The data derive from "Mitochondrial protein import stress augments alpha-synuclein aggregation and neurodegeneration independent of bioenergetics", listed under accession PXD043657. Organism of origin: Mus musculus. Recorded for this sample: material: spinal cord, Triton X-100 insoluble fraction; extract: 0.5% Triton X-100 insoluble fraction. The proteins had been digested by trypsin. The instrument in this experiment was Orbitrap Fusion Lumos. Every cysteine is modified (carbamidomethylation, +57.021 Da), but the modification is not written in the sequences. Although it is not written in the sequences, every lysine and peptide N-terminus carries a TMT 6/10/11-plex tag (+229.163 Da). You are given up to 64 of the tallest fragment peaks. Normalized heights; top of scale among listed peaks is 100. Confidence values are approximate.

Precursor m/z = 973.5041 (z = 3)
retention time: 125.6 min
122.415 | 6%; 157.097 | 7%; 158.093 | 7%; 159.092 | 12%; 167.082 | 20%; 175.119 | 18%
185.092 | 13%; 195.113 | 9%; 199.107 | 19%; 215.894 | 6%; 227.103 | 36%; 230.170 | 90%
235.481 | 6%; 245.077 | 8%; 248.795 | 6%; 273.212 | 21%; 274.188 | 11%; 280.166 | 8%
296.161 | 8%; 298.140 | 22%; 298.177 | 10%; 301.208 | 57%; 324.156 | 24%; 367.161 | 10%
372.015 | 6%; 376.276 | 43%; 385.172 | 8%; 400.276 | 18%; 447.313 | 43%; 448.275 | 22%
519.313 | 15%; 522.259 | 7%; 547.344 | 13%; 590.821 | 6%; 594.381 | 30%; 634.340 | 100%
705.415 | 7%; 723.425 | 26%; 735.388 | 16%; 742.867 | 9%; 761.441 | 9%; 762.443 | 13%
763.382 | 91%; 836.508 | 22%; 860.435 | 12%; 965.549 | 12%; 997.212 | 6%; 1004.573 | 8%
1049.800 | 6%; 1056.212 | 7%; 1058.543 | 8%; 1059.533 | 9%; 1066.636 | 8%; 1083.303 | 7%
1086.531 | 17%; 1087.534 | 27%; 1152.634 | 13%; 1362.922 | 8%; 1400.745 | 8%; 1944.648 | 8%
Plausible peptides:
#1 AFADEPPEPEASPSLWEIEFAK - 99%
Modified residues: only the fixed ones
Share of listed intensity explained: 75%
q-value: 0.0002
Source protein: Small ribosomal subunit protein mS31 (Mrps31, Q61733)
Protein positions: 252-273
Fragment ions: b4 at 634.340, b5 at 763.382, tag ion at 230.170, b1 at 301.208, y1 at 376.276, y2 at 447.313, EP internal at 227.103, y3 at 594.381, y4 at 723.425, EPP internal at 324.156, PEA internal at 298.140, y5 at 836.508, b2 at 448.275, a1 at 273.212, SP-H2O internal at 167.082, EP-CO internal at 199.107, b8 at 1086.531, a5 at 735.388, b3 at 519.313, SP internal at 185.092, b6 at 860.435, imm(W) at 159.092, y6 at 965.549, PSL internal at 298.177, PP internal at 195.113, PSL-H2O internal at 280.166, a8 at 1058.543, PEAS internal at 385.172, DE internal at 245.077, y4-H2O at 705.415, SP-CO internal at 157.097